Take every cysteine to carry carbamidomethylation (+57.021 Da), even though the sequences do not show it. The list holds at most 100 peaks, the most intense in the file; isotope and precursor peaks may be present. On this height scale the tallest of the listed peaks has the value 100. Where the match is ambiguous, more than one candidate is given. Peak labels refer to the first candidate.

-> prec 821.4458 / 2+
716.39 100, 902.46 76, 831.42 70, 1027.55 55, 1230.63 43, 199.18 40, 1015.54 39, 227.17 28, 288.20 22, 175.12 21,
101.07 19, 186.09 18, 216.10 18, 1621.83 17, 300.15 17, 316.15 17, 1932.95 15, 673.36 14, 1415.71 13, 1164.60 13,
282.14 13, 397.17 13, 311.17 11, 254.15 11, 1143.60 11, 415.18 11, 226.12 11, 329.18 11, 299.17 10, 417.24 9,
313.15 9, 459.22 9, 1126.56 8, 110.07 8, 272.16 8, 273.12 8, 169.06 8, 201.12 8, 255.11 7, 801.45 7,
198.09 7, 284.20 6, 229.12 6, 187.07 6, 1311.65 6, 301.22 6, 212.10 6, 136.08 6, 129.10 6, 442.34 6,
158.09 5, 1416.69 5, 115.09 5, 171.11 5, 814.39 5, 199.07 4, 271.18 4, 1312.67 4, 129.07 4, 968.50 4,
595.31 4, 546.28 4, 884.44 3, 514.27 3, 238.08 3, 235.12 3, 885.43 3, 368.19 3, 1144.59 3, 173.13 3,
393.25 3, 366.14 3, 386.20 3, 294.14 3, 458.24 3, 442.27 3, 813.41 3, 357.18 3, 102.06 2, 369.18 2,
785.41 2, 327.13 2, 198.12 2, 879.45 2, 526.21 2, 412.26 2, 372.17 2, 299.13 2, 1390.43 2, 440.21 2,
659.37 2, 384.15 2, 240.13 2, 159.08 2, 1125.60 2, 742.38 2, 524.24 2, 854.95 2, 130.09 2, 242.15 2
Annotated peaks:
175.12	y1
288.20	y2
417.24	y3
546.28	y4
659.37	y5
716.39	y6
831.42	y7
902.46	y8
1015.54	y9
1143.60	y10
1230.63	y11
1415.71	y13
227.17	b2
284.20	b3
412.26	b4
158.09	y1-NH3
271.18	y2-NH3
813.41	y7-H2O
814.39	y7-NH3
884.44	y8-H2O
885.43	y8-NH3
1125.60	y10-H2O
1126.56	y10-NH3
199.18	a2
159.08	int. AN(+0.98)-CO
171.11	int. LG
186.09	int. GQ
187.07	int. AN(+0.98)
198.09	int. QS-H2O
216.10	int. QS
242.15	int. QL
255.11	int. GQS-H2O
273.12	int. GQS
299.17	int. LGQ
300.15	int. LAN(+0.98)
311.17	int. SQL-H2O
329.18	int. SQL
357.18	int. LAN(+0.98)G
372.17	int. IEE
386.20	int. LGQS
415.18	int. N(+0.98)GIE
101.07	imm Q
102.06	imm E
First choice: ILGQSQLAN(+0.98)GIEEIR - very strong, 99%
Precursor error: +2.3 ppm
Matched intensity: 65%
Protein: Elongation factor G (HMPREF9195_01723, A0AA87TE98)
Residues the ladder does not order: none

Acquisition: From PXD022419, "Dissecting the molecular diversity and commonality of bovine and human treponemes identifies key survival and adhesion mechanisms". Recorded for this sample: material: cell pellet. The protease used was trypsin. Instrument = Q Exactive.